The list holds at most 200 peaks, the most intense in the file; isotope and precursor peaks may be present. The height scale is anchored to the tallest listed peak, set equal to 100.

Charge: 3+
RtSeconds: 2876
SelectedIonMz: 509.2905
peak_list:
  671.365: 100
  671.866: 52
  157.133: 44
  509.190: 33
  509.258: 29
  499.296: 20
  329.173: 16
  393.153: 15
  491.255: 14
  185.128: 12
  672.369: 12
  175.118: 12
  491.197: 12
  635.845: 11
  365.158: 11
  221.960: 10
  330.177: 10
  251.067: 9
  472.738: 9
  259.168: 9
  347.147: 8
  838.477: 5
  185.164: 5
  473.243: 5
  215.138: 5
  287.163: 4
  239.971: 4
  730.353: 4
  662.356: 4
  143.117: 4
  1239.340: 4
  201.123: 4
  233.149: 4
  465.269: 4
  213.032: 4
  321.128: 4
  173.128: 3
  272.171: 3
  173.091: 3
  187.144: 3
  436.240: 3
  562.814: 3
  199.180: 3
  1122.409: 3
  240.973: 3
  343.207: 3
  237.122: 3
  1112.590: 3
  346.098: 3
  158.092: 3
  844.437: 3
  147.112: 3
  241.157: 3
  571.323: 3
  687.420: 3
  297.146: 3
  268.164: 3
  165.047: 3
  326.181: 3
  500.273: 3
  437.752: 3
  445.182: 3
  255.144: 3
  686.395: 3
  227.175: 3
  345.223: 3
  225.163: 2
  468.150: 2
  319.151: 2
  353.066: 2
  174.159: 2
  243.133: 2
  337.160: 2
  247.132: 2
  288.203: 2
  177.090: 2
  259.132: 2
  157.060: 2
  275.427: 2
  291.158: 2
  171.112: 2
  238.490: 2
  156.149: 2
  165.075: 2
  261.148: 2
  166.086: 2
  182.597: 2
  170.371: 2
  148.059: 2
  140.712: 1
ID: AIAERFPELGVAPR
Estimated probability: 99%
Close rivals: none
PTMs: none
Chemical formula: C69H112N20O19
Monoisotopic mass: 1524.8413 Da
Mass error: +5.5 ppm
Explained intensity: 47%
Backbone bonds with an ion: 8 of 13
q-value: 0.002
Measured neutral mass: 1524.850 Da
Order taken from the database: A1-I2, R5-F6, P7-L9, G10-V11
Peak annotations:
143.12 → LG-CO internal
157.13 → a2
158.09 → y1-NH3
171.11 → LG internal
175.12 → y1
185.13 → b2
215.14 → EL-CO internal
243.13 → EL internal
255.14 → y2-NH3
268.16 → VAP internal
272.17 → y2
326.18 → y3-NH3
343.21 → y3
499.30 → y5
562.81 → y10-NH3++
571.32 → y10++
635.85 → y11++
662.36 → y12-H2O++
671.37 → y12++
671.87 → y12++ isotope
672.37 → y12++ 2nd isotope
838.48 → y8

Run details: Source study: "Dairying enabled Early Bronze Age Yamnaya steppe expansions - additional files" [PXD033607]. The protease here was trypsin. MS2 spectra: HCD, acquired on Q Exactive HF.